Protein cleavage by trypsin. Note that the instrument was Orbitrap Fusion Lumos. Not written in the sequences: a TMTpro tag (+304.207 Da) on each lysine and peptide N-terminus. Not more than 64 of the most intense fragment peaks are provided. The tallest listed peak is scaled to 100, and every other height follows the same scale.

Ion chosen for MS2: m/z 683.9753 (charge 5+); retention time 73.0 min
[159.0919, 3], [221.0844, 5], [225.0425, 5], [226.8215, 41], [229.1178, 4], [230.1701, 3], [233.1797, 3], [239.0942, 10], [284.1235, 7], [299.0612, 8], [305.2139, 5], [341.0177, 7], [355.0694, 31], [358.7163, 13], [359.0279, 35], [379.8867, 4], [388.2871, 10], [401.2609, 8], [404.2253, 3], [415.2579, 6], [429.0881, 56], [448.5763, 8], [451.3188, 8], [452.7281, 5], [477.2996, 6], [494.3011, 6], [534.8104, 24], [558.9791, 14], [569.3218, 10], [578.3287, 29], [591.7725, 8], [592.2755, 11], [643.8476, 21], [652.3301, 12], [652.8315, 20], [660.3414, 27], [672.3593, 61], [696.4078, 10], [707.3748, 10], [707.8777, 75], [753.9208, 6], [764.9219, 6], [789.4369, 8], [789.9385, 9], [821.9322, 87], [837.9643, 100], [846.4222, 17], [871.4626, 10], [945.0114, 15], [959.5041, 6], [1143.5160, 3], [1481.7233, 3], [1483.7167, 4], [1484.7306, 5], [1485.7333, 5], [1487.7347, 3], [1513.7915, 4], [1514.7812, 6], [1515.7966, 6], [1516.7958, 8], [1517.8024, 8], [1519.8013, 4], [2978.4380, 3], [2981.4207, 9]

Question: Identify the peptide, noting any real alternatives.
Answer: SEKDSMGAIDVPADKLWGAQTQR (confidence 0.99)

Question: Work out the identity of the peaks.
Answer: [(404.23, "y3"), (660.34, "y6"), (846.42, "y7"), (959.50, "y8"), (696.41, "y9 2+"), (753.92, "y10 2+"), (789.44, "y11 2+"), (837.96, "y12 2+"), (558.98, "y12 3+"), (945.01, "y14 2+"), (477.30, "b3 2+"), (534.81, "b4 2+"), (578.33, "b5 2+"), (643.85, "b6 2+"), (672.36, "b7 2+"), (707.88, "b8 2+"), (821.93, "b10 2+"), (871.46, "b11 2+"), (569.32, "b5-H2O 2+"), (229.12, "internal ID"), (284.12, "internal PAD"), (159.09, "immonium W"), (305.21, "tag ion"), (789.94, "y11 2+ 13C")]